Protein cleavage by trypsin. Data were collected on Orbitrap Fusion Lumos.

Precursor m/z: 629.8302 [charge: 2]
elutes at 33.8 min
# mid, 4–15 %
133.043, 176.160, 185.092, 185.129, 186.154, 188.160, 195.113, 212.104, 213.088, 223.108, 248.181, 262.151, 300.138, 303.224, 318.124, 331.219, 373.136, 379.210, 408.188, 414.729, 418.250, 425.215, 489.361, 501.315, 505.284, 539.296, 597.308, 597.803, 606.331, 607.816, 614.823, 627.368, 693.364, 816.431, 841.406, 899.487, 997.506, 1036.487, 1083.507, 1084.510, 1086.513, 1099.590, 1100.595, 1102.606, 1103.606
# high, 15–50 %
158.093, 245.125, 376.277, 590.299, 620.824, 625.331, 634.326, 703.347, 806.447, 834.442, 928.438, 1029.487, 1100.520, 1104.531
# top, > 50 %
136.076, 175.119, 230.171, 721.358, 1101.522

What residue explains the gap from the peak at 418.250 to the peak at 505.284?
The interval measures 87.034 and matches serine (S), residue mass 87.032.

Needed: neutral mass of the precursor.
1257.646 Da, found by subtracting 1.00728 from the m/z and multiplying the difference by 2.

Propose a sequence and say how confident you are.
(tmt)-TSSESIYSR, probability 99%

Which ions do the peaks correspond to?
y1+ 175.119
y2+ 262.151
y3+ 425.215
y5+ 625.331
y7+ 841.406
y8+ 928.438
b1+ 331.219
b2+ 418.250
b3+ 505.284
b4+ 634.326
b5+ 721.358
b6+ 834.442
b7+ 997.506
y1-NH3+ 158.093
y2-NH3+ 245.125
y3-NH3+ 408.188
b5-H2O+ 703.347
b6-H2O+ 816.431
a1+ 303.224
a4+ 606.331
a5+ 693.364
a6+ 806.447
prec-H2O++ 620.824
imm(Y) 136.076
cleaved tag 230.171

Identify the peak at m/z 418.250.
m/z 418.250 = b2+; the first 2 residues (TS), charge 1+.

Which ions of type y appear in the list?
y1, y2, y3, y5, y7 and y8.